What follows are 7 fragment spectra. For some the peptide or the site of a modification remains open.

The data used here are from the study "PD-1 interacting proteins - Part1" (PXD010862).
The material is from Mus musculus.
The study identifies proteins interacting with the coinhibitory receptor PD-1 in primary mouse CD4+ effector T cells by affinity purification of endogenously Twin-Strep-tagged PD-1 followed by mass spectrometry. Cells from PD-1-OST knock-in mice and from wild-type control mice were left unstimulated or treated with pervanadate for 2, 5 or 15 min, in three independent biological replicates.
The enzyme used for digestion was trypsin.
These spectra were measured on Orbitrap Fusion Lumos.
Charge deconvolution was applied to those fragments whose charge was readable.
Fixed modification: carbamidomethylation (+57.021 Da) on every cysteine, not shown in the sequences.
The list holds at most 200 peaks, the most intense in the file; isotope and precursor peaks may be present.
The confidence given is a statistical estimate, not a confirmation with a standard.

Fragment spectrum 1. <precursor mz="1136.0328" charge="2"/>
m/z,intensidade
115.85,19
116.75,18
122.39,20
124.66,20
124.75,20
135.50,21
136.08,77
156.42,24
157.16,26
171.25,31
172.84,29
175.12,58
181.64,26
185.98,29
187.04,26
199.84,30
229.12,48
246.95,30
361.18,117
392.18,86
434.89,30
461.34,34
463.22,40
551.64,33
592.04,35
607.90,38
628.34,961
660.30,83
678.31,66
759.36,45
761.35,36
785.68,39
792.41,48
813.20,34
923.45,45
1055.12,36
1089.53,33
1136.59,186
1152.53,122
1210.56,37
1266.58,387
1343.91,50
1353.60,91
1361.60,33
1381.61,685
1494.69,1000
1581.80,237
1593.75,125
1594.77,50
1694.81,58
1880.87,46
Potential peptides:
1. DLYANTVLSGGT[-18.0106]TM[+15.9949]YPDIADR (prob. 10%)
2. DLYANTVLSGGTT[-18.0106]M[+15.9949]YPDIADR (prob. 10%)
3. DLYANTVLSGGTTM[+15.9949]YPD[-18.0106]IADR (prob. 10%)
4. DLYANTVLS[-18.0106]GGTTM[+15.9949]YPDIADR (prob. 5%)
Too few site-determining ions to place the modification firmly.
Precursor neutral mass: 2270.051 Da
Peaks accounted for for the first candidate:
* 136.08 = immonium Y
* 175.12 = y1
* 229.12 = b2
* 361.18 = y3
* 392.18 = b3
* 463.22 = b4
* 660.30 = b6-H2O
* 678.31 = b6
* 759.36 = b7-H2O
* 1381.61 = y13
* 1494.69 = y14
* 1593.75 = y15
* 1694.81 = y16

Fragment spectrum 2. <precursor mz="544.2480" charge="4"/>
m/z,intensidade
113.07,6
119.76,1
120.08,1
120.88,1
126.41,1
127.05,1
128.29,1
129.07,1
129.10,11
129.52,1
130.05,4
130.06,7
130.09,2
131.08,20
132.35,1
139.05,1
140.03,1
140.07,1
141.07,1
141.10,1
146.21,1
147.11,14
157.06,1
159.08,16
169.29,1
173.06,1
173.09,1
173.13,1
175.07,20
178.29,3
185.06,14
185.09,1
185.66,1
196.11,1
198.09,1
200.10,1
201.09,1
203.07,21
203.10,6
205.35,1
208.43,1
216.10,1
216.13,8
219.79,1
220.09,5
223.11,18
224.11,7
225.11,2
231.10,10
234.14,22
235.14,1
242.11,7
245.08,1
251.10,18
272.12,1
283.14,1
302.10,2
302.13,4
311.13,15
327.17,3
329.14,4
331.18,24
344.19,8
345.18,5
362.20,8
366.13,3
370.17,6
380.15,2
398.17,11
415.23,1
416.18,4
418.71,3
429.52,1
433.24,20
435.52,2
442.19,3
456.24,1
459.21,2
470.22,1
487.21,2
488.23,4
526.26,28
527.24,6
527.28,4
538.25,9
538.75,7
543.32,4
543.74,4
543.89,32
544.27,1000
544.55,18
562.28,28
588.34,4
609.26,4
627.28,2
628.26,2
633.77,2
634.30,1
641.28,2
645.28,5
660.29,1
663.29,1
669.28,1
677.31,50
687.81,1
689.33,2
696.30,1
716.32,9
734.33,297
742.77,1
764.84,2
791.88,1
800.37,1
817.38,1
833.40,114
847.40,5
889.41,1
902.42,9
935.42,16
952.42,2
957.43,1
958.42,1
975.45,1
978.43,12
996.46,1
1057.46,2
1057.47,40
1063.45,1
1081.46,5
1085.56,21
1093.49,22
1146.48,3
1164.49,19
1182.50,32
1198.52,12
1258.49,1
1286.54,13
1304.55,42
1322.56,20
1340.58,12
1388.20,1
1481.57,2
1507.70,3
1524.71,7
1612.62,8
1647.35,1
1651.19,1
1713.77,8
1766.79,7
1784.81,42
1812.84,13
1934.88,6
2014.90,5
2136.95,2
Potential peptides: unidentified
Precursor neutral mass: 2172.963 Da

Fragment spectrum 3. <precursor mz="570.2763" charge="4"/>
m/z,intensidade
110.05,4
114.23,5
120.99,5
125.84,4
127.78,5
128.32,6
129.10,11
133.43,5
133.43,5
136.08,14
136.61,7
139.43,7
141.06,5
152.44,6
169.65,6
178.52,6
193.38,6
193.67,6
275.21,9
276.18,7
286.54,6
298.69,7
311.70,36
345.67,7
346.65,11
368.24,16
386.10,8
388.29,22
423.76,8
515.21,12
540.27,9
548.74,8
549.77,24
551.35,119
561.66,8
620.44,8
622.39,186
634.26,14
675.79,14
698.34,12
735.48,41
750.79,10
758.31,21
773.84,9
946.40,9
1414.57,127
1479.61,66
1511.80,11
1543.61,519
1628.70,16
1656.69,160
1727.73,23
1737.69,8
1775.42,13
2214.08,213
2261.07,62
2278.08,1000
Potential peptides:
1. ADLEM[+15.9949]QIESLTEELAYLKK with a calcium ion in place of two protons (+37.947 Da) (unlocalised) (prob. 40%)
Precursor neutral mass: 2277.076 Da
Peaks accounted for:
* 129.10 = y1-H2O
* 136.08 = immonium Y
* 275.21 = y2
* 276.18 = y4++
* 311.70 = y5++
* 368.24 = y6++
* 388.29 = y3
* 423.76 = y7-H2O++
* 551.35 = y4
* 622.39 = y5
* 735.48 = y6
* 1414.57 = b12
* 1479.61 = b13-CH4SO
* 1543.61 = b13
* 1628.70 = a14
* 1656.69 = b14
* 1727.73 = b15
* 2278.08 = precursor

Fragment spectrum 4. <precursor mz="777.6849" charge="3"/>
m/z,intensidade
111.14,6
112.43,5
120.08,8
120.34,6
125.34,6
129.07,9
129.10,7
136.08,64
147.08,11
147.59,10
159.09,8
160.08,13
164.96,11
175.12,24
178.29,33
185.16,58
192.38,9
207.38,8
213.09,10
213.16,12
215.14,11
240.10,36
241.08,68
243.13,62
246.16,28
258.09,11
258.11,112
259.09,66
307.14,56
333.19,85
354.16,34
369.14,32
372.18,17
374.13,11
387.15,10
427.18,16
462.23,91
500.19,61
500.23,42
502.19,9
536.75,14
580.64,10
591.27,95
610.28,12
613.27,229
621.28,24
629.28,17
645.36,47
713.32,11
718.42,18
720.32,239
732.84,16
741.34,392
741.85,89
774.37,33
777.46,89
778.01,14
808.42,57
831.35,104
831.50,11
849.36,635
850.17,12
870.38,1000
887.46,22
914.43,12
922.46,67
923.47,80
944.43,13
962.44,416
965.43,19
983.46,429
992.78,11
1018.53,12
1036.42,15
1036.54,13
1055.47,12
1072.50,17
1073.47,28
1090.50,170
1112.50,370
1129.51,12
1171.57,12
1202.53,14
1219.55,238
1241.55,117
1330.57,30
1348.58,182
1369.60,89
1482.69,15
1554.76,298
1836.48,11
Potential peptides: not identified
Precursor neutral mass: 2330.033 Da

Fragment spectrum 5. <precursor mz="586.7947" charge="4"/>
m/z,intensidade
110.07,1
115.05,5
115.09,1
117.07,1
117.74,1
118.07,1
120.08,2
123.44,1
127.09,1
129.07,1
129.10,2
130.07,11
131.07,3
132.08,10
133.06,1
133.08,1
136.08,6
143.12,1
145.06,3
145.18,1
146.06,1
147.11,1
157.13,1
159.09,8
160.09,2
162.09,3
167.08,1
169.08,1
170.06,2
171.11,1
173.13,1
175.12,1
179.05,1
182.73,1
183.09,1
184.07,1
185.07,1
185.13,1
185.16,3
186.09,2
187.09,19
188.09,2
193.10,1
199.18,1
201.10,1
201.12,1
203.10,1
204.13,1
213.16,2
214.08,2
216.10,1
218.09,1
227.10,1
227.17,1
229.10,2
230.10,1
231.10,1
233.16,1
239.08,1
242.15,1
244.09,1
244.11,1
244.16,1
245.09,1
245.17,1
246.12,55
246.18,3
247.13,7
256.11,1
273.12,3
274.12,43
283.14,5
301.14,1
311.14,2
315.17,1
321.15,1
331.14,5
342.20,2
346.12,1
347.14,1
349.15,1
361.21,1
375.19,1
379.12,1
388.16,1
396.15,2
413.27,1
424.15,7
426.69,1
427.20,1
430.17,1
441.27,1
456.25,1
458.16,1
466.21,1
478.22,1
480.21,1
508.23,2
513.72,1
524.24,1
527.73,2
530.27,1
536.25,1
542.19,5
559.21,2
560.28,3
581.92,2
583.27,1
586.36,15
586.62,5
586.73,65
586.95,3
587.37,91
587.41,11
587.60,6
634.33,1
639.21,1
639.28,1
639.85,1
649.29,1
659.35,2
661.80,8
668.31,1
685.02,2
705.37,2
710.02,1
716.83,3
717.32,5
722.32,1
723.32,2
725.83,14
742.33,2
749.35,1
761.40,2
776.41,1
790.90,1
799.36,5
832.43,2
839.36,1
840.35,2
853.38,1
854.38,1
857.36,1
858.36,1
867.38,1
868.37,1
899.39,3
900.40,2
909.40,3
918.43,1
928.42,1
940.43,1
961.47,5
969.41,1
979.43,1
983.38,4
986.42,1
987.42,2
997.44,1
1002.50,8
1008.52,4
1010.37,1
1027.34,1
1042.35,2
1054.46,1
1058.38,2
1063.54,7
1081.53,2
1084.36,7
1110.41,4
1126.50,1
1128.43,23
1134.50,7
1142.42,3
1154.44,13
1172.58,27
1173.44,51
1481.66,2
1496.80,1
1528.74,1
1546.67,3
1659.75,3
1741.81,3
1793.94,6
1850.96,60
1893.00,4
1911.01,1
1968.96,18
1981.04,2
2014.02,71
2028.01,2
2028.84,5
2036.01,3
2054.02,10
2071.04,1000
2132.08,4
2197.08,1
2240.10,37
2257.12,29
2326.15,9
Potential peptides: not identified
Precursor neutral mass: 2343.150 Da

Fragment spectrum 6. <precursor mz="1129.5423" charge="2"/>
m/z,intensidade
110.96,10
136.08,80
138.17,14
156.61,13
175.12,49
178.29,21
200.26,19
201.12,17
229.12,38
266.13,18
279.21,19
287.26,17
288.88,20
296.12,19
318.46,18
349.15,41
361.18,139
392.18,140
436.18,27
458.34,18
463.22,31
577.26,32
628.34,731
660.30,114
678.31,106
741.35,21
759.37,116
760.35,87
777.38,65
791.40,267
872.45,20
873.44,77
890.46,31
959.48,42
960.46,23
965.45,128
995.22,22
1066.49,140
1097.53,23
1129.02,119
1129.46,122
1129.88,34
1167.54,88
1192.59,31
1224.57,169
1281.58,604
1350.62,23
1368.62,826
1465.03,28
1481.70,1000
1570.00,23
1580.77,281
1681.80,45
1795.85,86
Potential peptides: not identified
Precursor neutral mass: 2257.070 Da

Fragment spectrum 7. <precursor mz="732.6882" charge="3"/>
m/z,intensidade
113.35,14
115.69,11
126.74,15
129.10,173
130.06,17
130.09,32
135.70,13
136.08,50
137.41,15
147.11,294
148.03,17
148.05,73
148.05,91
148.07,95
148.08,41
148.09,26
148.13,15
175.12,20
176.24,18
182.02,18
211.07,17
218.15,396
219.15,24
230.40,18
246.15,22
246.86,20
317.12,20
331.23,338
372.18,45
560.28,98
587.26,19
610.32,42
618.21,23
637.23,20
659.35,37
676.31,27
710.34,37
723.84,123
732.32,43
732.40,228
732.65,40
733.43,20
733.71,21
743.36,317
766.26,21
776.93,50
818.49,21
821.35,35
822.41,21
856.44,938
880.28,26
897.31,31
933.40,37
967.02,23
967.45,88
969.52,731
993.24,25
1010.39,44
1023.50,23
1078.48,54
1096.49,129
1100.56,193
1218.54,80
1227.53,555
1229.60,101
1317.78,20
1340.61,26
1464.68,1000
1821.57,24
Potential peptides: unknown
Precursor neutral mass: 2195.043 Da